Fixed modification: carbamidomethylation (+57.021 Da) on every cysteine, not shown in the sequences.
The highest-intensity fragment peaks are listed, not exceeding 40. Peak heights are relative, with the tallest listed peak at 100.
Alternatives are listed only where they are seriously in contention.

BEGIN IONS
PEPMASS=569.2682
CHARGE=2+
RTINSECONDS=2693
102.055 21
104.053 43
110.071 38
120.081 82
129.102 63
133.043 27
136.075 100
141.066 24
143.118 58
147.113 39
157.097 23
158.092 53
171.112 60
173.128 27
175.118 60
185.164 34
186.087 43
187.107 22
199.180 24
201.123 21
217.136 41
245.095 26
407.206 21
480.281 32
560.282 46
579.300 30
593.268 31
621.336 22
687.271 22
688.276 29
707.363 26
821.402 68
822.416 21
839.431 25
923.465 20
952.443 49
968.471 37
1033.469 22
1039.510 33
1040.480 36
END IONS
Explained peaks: 175.118 is y1 +R; 579.300 is y4 +AFW; 707.363 is y5 +Q; 821.402 is y6 +N; 952.443 is y7 +M; 186.087 is b2 +NA; 158.092 is a2; 104.053 is imm(M); 120.081 is imm(F)
Interpretation: NAMNQAFWR [0.99]
Modified residues: none | Share of listed intensity explained: 30% | Protein: Delta(3,5)-Delta(2,4)-dienoyl-CoA isomerase, mitochondrial (LOC116297115, A0A6P8I096) | Residues: 74-82 | Precursor neutral mass: 1136.522 Da | Stretches of unproven order: N1-A2, A6-W8

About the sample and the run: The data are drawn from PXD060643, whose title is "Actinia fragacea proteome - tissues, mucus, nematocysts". The specimen is from Actinia fragacea. Sample details: material: nematocysts; extract: SDT buffer protein extract, trypsin digest. The digesting enzyme was trypsin. These spectra were measured on Q Exactive HF.